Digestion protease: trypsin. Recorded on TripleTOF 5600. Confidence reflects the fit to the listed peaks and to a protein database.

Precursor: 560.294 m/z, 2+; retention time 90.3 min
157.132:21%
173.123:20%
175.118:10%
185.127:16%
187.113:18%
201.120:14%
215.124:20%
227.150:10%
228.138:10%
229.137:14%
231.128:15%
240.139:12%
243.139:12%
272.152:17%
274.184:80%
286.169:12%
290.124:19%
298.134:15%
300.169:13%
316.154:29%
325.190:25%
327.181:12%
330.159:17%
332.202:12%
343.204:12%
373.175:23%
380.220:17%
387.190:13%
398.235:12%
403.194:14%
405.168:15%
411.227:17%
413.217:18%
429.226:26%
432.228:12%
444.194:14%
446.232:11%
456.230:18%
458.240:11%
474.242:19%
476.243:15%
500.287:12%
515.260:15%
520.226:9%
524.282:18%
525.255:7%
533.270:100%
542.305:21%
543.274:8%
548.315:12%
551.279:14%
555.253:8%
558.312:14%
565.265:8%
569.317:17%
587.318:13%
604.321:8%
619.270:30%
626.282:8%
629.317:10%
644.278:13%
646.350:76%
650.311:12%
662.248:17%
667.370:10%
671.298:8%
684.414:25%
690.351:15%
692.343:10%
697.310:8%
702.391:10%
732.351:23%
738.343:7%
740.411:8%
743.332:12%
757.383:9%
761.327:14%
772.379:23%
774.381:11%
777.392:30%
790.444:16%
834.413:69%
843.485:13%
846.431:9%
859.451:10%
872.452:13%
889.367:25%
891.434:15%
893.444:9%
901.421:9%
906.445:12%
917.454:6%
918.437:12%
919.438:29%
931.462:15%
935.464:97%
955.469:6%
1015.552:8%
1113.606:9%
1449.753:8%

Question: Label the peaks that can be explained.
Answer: {"y1": 175.118, "y2": 274.184, "y4": 476.243, "y5": 533.270, "y6": 646.350, "y7": 777.392, "y8": 834.413, "y9": 935.464, "b2": 185.127, "b4": 343.204, "b5": 474.242, "b6": 587.318, "y4-H2O": 458.240, "y5-H2O": 515.260, "y6-NH3": 629.317, "y9-H2O": 917.454, "y9-NH3": 918.437, "b4-H2O": 325.190, "b5-H2O": 456.230, "b6-H2O": 569.317, "a2": 157.132, "precursor-H2O++": 551.279}

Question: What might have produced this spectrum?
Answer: ALTGMLGSDVR (0.99)

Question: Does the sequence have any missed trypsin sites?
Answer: None.